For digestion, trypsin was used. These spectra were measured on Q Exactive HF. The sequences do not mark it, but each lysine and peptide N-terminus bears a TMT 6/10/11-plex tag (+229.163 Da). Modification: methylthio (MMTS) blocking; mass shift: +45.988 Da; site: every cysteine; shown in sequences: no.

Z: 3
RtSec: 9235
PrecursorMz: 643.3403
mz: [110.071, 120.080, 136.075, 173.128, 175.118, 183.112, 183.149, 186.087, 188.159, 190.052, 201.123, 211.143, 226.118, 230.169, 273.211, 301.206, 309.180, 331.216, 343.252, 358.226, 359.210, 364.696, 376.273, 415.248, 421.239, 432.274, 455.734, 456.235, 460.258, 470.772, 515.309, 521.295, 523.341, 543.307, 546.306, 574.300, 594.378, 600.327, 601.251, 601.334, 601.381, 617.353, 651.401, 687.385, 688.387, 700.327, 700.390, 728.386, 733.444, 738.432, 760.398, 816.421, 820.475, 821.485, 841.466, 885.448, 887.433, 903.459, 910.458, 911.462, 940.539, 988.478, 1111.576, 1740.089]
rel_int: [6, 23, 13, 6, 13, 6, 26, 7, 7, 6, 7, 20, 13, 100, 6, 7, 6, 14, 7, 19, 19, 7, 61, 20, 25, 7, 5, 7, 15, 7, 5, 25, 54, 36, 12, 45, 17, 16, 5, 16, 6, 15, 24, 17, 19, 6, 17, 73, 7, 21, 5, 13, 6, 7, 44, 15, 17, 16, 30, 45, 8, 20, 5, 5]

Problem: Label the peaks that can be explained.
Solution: 230.169 is cleaved tag, 728.386 is b_5, 376.273 is y_1, 523.341 is y_2, 841.466 is b_6, 543.307 is b_3, 651.401 is y_4, 120.080 is imm(F), 738.432 is y_5, 988.478 is y_7, 415.248 is b_2, 358.226 is b_1, 887.433 is y_6, 594.378 is y_3, 700.390 is a_5, 600.327 is b_4, 940.539 is b_7, 515.309 is a_3

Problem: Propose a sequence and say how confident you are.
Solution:
- QGQGQLVTCSGAFK (99%)

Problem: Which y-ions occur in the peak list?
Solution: y1, y2, y3, y4, y5, y6 and y7.

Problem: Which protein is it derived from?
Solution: DNA damage-binding protein 1 (Ddb1, Q3U1J4, Mus musculus), residues 370 to 383; number of other genes with the same peptide: 1.

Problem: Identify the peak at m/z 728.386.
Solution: The signal at m/z 728.386 is annotated b_5: the first 5 residues (QGQGQ), charge 1+.

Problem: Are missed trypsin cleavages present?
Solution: Missed cleavages: none.